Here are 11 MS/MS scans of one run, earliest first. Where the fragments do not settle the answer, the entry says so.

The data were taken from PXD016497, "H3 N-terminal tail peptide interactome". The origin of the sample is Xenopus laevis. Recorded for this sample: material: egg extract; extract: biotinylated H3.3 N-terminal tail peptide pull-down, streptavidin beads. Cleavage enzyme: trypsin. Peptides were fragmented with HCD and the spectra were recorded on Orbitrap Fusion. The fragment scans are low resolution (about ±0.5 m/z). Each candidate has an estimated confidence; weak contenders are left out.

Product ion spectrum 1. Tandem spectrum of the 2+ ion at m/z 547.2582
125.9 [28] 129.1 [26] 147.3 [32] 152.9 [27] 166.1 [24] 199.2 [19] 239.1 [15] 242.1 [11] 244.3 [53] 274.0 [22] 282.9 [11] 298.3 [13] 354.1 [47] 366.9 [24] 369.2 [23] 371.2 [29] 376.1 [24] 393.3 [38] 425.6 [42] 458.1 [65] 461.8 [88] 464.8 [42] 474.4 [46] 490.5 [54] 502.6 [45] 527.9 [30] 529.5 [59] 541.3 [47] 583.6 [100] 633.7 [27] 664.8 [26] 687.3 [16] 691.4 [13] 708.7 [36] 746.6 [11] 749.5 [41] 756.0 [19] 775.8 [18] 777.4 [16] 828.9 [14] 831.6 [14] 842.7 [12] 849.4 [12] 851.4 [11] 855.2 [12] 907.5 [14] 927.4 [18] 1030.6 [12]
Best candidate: no peptide assigned
Observed mass: 1092.502 Da

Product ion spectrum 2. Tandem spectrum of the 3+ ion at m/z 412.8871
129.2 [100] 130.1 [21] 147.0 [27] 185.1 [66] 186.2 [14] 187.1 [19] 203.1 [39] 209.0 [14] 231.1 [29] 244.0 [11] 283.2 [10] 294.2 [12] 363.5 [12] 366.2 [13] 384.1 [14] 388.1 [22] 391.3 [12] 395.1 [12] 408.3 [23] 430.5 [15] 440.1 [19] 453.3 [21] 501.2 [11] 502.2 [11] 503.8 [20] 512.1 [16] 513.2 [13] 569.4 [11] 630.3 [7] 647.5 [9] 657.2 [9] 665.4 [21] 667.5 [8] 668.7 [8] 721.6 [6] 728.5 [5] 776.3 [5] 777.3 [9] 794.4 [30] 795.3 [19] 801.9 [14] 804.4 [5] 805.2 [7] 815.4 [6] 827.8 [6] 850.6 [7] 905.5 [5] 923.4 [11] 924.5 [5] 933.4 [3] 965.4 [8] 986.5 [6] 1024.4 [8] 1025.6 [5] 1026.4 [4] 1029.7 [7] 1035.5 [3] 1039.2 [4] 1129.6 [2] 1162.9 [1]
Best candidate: VITEEEKNFK (prob. 0.99)
Elemental formula: C55H89N13O19 | Mass error: -0.2 ppm | Share of listed intensity explained: 47% | Cleavages seen: 8 of 9 | Observed mass: 1235.639 Da
Fragment matches:
  147.0 y1
  294.2 y2
  408.3 y3
  665.4 y5
  794.4 y6
  923.4 y7
  1024.4 y8
  569.4 y9++
  129.2 y1-H2O
  391.3 y3-NH3
  776.3 y6-H2O
  905.5 y7-H2O
  453.3 y7-H2O++
  503.8 y8-H2O++
  185.1 a2
  795.3 y6 iso1
  924.5 y7 iso1
  1025.6 y8 iso1

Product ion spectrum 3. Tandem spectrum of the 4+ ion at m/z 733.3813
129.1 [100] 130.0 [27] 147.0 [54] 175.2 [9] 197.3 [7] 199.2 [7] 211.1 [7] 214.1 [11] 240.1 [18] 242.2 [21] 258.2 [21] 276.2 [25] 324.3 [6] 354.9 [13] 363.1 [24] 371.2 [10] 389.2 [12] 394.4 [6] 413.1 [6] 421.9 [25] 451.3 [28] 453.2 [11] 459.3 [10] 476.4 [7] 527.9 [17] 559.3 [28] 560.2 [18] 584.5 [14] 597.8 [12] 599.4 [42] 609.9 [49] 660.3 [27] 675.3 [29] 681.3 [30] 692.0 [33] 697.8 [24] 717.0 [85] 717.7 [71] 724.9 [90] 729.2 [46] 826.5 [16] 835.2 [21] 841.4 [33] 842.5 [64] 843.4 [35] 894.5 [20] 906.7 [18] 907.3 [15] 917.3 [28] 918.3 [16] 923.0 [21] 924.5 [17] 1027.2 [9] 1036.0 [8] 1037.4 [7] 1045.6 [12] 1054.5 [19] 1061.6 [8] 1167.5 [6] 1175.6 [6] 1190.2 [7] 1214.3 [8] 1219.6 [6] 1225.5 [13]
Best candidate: unknown
Observed mass: 2929.496 Da

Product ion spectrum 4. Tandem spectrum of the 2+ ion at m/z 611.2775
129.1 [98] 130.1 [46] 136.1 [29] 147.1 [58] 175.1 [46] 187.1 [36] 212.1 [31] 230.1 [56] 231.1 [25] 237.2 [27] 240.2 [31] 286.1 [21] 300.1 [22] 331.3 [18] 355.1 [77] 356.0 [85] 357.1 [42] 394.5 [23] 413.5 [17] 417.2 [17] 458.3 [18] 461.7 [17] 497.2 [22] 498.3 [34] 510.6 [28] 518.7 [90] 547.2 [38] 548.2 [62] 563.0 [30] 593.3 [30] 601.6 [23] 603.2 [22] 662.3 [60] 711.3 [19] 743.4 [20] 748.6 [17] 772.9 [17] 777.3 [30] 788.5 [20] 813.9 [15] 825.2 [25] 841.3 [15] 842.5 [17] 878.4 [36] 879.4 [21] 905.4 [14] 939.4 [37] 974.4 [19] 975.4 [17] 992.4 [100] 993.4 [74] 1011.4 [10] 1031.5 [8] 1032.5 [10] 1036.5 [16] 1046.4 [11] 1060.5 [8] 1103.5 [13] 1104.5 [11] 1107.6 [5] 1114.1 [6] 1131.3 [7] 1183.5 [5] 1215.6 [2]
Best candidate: TQNTDNPFER (prob. 0.95)
Elemental formula: C50H76N16O20 | Mass error: -1.4 ppm | Share of listed intensity explained: 31% | Cleavages seen: 6 of 9 | Observed mass: 1220.540 Da
Fragment matches:
  175.1 y1
  548.2 y4
  662.3 y5
  777.3 y6
  878.4 y7
  992.4 y8
  230.1 b2
  286.1 y2-H2O
  974.4 y8-H2O
  1103.5 y9-NH3
  212.1 b2-H2O
  417.2 a4
  879.4 y7 iso1
  993.4 y8 iso1

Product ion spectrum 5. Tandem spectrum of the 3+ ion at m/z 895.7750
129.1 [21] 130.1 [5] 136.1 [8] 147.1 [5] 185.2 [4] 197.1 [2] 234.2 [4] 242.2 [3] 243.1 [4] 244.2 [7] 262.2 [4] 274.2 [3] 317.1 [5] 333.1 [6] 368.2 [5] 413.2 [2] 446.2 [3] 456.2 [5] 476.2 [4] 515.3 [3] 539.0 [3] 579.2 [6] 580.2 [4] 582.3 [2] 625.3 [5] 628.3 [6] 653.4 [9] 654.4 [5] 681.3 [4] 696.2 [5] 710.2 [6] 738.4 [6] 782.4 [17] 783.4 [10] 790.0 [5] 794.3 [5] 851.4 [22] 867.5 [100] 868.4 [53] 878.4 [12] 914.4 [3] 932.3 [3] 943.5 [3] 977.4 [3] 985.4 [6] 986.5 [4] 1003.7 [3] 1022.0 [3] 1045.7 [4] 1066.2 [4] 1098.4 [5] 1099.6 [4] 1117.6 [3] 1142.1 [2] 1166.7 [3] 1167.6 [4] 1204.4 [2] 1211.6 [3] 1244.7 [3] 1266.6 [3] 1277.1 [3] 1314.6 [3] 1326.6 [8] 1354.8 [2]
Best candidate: KDSALIQMADGNQSQLAMSHLNGQK (prob. 0.99)
Elemental formula: C110H185N35O39S2 | Mass error: +0.8 ppm | Share of listed intensity explained: 25% | Cleavages seen: 10 of 24 | Observed mass: 2684.303 Da
Fragment matches:
  147.1 y1
  446.2 y4
  696.2 y6
  914.4 y8
  985.4 y9
  1098.4 y10
  244.2 b2
  515.3 b5
  628.3 b6
  1244.7 b12
  794.3 b15++
  851.4 b16++
  129.1 y1-H2O
  738.4 b7-H2O
  878.4 b17-NH3++
  986.5 y9 iso1
  1099.6 y10 iso1

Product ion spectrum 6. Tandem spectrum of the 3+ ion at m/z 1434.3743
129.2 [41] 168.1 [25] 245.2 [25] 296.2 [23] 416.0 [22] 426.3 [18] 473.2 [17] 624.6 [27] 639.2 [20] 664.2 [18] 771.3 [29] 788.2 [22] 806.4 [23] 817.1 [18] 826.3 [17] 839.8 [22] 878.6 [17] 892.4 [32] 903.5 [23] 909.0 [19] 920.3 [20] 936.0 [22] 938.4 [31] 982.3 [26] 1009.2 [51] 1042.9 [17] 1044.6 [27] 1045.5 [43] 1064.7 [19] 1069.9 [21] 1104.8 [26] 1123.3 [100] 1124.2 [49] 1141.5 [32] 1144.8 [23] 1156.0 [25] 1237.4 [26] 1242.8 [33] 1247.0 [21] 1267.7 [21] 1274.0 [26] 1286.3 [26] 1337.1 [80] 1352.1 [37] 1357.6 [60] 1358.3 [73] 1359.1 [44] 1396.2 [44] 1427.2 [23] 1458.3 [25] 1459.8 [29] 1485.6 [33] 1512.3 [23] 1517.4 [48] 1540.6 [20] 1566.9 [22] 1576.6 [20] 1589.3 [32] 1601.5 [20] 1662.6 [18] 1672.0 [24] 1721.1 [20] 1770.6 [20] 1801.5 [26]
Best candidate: no confident match
Observed mass: 4300.101 Da

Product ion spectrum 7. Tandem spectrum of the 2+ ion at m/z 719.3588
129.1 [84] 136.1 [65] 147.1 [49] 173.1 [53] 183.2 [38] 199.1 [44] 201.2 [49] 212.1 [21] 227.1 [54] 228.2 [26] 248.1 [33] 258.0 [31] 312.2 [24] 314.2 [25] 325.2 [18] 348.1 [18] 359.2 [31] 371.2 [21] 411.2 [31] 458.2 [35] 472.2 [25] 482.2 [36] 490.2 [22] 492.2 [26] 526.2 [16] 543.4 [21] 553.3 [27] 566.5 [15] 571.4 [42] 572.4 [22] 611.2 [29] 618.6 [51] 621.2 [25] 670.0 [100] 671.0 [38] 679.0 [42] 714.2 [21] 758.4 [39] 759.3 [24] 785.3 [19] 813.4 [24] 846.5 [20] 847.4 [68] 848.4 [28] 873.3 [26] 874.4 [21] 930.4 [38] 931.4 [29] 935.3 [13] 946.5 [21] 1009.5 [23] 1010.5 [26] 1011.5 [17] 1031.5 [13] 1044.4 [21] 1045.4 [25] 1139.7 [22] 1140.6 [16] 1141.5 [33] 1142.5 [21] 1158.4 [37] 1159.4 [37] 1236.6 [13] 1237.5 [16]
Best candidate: no peptide assigned
Observed mass: 1436.703 Da

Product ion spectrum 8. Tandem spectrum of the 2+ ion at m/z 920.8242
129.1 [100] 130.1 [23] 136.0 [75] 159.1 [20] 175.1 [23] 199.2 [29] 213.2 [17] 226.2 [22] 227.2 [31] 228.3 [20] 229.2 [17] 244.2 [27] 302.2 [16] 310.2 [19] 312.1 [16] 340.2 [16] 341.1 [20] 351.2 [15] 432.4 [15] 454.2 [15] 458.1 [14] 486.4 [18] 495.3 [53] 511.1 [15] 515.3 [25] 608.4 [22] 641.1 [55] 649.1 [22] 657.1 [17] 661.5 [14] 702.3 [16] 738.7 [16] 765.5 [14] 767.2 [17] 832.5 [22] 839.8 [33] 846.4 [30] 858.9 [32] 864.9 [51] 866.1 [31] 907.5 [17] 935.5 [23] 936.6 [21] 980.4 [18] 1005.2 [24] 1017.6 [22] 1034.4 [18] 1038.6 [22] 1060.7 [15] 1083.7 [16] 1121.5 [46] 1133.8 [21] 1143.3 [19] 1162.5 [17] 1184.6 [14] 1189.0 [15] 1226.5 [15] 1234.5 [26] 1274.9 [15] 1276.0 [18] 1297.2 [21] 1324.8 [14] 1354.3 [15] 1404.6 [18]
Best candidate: none found
Observed mass: 1839.634 Da

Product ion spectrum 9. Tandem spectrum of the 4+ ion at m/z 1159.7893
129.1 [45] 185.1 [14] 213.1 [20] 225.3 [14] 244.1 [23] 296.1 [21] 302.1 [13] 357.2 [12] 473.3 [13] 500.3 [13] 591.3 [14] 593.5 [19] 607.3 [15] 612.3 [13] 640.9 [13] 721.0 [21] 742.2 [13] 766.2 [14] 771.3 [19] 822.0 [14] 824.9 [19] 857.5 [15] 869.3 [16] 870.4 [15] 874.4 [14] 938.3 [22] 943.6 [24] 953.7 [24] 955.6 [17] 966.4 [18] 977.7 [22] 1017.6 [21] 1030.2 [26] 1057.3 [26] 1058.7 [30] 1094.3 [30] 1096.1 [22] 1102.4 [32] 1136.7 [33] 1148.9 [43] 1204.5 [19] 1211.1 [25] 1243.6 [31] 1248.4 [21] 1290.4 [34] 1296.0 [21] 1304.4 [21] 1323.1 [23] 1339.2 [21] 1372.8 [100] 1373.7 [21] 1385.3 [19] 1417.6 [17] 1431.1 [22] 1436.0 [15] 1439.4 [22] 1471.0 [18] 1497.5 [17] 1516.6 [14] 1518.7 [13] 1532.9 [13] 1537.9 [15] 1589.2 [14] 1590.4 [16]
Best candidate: unidentified
Observed mass: 4635.128 Da

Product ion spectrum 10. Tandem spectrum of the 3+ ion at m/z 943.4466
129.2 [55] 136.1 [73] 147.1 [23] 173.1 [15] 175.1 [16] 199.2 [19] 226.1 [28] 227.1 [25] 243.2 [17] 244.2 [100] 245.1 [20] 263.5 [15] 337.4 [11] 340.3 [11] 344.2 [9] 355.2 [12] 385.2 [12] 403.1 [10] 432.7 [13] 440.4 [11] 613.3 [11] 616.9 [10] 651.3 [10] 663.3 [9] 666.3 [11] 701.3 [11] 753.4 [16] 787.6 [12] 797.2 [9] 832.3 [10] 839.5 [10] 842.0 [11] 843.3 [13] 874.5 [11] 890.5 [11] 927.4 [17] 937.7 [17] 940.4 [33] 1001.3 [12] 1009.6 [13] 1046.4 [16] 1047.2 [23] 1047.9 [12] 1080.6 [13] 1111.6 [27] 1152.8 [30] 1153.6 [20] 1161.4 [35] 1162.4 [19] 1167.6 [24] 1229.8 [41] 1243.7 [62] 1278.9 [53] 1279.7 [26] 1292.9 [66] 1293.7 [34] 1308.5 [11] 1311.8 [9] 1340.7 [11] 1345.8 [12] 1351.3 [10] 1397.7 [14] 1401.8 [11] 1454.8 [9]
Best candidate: not identified
Observed mass: 2827.318 Da

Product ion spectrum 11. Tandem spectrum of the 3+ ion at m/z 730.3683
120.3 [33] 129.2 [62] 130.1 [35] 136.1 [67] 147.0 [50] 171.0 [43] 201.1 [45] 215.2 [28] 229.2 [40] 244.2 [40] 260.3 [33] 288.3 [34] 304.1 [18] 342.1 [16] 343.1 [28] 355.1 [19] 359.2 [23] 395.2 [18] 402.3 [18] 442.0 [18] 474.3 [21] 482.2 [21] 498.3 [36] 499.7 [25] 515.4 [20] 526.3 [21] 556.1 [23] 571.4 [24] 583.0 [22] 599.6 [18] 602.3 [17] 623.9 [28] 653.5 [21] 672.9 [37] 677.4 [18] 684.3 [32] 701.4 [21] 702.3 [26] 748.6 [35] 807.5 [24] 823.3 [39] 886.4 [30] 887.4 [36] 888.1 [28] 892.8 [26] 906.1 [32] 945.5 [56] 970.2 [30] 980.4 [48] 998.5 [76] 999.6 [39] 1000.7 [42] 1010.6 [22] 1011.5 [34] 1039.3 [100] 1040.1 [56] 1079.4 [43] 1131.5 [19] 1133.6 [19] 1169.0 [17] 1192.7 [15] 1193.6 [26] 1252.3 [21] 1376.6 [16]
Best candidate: AVEDRLQALNDELSDMNKK (prob. 0.90)
Elemental formula: C90H153N27O34S | Mass error: +1.7 ppm | Share of listed intensity explained: 17% | Cleavages seen: 8 of 18 | Observed mass: 2188.083 Da
Fragment matches:
  147.0 y1
  1079.4 y9
  1193.6 y10
  888.1 y15++
  945.5 y16++
  171.0 b2
  571.4 b5
  684.3 b6
  343.1 b6++
  556.1 b10++